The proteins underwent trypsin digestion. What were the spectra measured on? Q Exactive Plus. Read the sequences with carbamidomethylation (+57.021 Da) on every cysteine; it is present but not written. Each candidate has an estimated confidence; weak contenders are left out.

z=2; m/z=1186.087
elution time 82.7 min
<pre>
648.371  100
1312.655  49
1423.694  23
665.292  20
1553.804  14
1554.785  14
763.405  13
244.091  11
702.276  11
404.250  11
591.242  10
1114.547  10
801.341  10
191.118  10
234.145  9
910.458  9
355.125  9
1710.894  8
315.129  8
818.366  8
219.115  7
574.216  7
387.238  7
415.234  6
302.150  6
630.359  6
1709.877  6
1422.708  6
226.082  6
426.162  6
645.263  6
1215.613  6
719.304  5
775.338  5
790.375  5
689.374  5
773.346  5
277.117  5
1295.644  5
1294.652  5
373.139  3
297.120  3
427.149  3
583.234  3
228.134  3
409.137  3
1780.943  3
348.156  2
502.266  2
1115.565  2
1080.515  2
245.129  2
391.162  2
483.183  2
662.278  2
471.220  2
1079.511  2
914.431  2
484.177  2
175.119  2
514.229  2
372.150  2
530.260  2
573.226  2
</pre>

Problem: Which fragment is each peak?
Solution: 234.145 y2 +SK, 404.250 y4 +GL, 648.371 y6 +PF, 763.405 y7 +D, 910.458 y8 +F, 1114.547 y10 +GF, 1215.613 y11 +T, 1312.655 y12 +P, 1553.804 y14 +IQ, 1709.877 y16 +GV, 1780.943 y17 +A, 219.115 b2 +AF, 348.156 b3 +E, 591.242 b5 +NE, 662.278 b6 +A, 719.304 b7 +G, 818.366 b8 +V, 630.359 y6-H2O, 1294.652 y12-H2O, 1295.644 y12-NH3, 1422.708 y13-H2O, 1423.694 y13-NH3, 573.226 b5-H2O, 574.216 b5-NH3, 645.263 b6-NH3, 702.276 b7-NH3, 801.341 b8-NH3, 914.431 b9-NH3, 191.118 a2, 790.375 a8, 226.082 EN-H2O internal, 228.134 AGV internal, 244.091 EN internal, 245.129 PF internal, 277.117 FE internal, 297.120 NEA-H2O internal, 302.150 PFG internal, 315.129 NEA internal, 372.150 NEAG internal, 391.162 FEN internal, 415.234 PFGL internal, 502.266 PFGLS internal, 665.292 PTGFFD internal, 1710.894 y16 M+1

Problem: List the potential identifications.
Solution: AFENEAGVIQPTGFFDPFGLSK
Certainty: high, 99%

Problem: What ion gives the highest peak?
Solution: The signal at m/z 648.371 corresponds to y6, namely the last 6 residues (PFGLSK), charge 1+.